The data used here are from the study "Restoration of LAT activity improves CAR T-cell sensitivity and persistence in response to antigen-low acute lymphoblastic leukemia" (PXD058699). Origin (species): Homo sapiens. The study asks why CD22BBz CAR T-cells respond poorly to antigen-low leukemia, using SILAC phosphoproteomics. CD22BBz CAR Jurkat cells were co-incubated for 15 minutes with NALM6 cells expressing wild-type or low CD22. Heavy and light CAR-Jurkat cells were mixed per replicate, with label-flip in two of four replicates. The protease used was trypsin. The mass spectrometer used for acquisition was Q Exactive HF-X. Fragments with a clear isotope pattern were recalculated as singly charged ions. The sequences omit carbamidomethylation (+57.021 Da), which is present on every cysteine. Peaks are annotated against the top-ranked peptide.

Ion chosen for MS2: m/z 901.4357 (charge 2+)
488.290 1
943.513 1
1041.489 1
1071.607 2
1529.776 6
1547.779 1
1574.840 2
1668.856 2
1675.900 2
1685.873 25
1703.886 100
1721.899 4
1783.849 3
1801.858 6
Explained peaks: {"1041.489": "y8", "943.513": "y8-H3PO4", "1071.607": "y9-H3PO4", "1574.840": "y13-H3PO4", "1529.776": "b13-H3PO4", "1801.858": "p"}
Peptide candidates:
1. EFLNEKPRLS(ph)FADR (0.90)
PTMs: phosphorylation on S10
Calculated mass: 1800.8560 Da
Precursor mass error: +0.5 ppm
Share of listed intensity explained: 12%
Cleavages seen: 1 of 13
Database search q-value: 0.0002
Protein: Protein kinase C theta type (PRKCQ, Q04759)
Residues: 667-680
Neutral mass: 1800.857 Da
Order not shown by the fragments: E1-K6, P7-R14